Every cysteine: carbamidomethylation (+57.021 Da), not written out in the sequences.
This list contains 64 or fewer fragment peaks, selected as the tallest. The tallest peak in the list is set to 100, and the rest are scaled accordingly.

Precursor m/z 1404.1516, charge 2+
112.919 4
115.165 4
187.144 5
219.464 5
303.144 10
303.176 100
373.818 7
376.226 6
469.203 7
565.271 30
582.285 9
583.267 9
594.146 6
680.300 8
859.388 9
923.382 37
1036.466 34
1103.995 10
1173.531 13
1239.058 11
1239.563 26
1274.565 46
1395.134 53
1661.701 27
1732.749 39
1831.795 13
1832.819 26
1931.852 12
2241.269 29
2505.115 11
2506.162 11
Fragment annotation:
m/z 303.18: y2 +QR
m/z 565.27: y4 +FD
m/z 680.30: y5 +D
m/z 923.38: y8 +GGE
m/z 1036.47: y9 +L
m/z 1173.53: y10 +H
m/z 1274.57: y11 +T
m/z 1661.70: y15
m/z 1732.75: y16 +A
m/z 1831.80: y17 +V
m/z 1104.00: y20^2 +FEV
m/z 1239.06: y23^2 +NGV
m/z 582.29: b6-H2O
m/z 583.27: b6-NH3
m/z 859.39: b8-NH3
m/z 187.14: a2
m/z 1395.13: precursor-NH3^2
m/z 1239.56: y23^2 13C
Hits:
1. TIDNGVFEVVATNGDTHLGGEDFDQR at M+1	0.85
PTMs: none | Chemical formula: C119H180N34O45 | Explained intensity: 78% | Bonds covered: 12 of 25 | Neutral mass: 2806.289 Da (M+1 peak) | Order not shown by the fragments: T1-D3, N4-V6, F7-V9, T12-D15, G19-E21, F23-D24, Q25-R26

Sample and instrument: Material from Homo sapiens was analysed. Fragmentation | HCD.